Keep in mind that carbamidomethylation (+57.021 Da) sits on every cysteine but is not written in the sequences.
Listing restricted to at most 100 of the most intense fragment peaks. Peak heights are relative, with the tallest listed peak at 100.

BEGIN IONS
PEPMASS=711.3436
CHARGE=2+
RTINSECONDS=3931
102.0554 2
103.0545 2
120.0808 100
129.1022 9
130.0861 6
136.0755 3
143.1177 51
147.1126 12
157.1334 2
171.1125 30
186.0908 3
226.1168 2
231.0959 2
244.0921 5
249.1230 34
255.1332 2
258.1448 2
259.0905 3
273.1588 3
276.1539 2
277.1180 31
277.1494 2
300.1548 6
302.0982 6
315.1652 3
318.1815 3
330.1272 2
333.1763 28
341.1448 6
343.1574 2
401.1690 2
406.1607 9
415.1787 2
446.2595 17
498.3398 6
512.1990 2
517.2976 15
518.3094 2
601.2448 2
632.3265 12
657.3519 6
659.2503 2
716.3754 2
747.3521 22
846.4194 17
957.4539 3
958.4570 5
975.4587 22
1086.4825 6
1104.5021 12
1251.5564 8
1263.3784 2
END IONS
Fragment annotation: 147.1126 is y1, 276.1539 is y2, 333.1763 is y3, 446.2595 is y4, 517.2976 is y5, 632.3265 is y6, 747.3521 is y7, 846.4194 is y8, 975.4587 is y9, 1104.5021 is y10, 171.1125 is b2, 318.1815 is b3, 129.1022 is y1-H2O, 130.0861 is y1-NH3, 258.1448 is y2-H2O, 315.1652 is y3-H2O, 957.4539 is y9-H2O, 1086.4825 is y10-H2O, 143.1177 is a2, 231.0959 is internal-EE-CO, 249.1230 is internal-FE-CO, 259.0905 is internal-EE, 277.1180 is internal-FE, 300.1548 is internal-DAL, 302.0982 is internal-DDA, 330.1272 is internal-VDD, 401.1690 is internal-VDDA, 406.1607 is internal-FEE, 415.1787 is internal-DDAL, 102.0554 is E immonium, 120.0808 is F immonium
Best hit: AVFEEVDDALGEK - confident
PTMs: none
Molecular formula: C62H96N14O24
Theoretical neutral mass: 1420.6722 Da
Precursor mass error: +0.3 ppm
Intensity explained: 88%
From protein: Malonyl CoA-acyl carrier protein transacylase (SAMN04488557_3990, A0A1I7NWB8)
Protein positions: 30-42
Measured neutral mass: 1420.673 Da
Residues whose order the peaks leave open: A1-V2

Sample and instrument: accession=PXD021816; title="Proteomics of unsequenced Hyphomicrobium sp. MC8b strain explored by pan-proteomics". The sample analysed here came from Hyphomicrobium sp. MC8b. Sample conditions: strain: MC8b; material: cells; medium: mineral minimal medium; time: exponential phase; genome: PRJEB40967. The peptides come from proteins digested with trypsin. Analysis was carried out on Q Exactive HF.